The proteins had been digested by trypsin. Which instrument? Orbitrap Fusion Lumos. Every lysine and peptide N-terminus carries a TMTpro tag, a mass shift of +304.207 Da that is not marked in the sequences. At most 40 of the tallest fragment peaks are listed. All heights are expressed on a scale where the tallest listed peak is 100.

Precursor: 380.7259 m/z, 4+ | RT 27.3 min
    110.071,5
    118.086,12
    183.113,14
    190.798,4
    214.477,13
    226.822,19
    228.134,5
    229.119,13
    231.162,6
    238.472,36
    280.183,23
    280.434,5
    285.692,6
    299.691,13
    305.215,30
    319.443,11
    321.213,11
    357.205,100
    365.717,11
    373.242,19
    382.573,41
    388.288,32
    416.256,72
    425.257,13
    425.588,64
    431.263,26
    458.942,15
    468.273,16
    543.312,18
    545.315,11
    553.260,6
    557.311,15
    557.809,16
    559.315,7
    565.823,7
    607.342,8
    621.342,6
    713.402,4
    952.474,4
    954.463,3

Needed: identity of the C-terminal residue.
The residue is valine (V).

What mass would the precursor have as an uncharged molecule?
Subtract 1.00728 from the m/z and multiply the result by 4: 1518.874 Da.

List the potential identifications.
* RHDKEQV (prob. 0.95)

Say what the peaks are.
- 118.086: y1 +V
- 231.162: b1++ +R
- 299.691: b2++ +H
- 713.402: b3 +D
- 357.205: b3++
- 238.472: b3+++
- 382.573: b4+++ +K
- 425.588: b5+++ +E
- 468.273: b6+++ +Q
- 228.134: y2-H2O
- 229.119: y2-NH3
- 110.071: imm. H
- 305.215: intact tag